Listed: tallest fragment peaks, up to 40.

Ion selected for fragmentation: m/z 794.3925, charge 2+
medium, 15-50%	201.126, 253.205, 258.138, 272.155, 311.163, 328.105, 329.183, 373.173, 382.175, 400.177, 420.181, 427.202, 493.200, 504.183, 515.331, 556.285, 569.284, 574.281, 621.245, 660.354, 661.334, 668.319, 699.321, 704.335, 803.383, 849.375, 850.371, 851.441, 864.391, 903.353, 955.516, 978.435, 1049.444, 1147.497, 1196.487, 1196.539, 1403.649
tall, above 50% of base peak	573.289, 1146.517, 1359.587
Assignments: y5 573.289, y10 1146.517, y13 1403.649, b3 272.155, b4 329.183, b7-18 668.319, int(SGID) 373.173
Peptide candidates:
  LASGIDESEIPDDVK (90%)
Molecular formula: C67H110N16O28
Mass error: +1.8 ppm

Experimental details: Source organism: Oncorhynchus mykiss. Sample details: material: posterior intestinal mucosa; treatment: mock exposure (sterile tryptic soya broth); time: 3 days post exposure; extract: FASP tryptic digest. Enzyme: trypsin. The instrument in this experiment was TripleTOF 5600.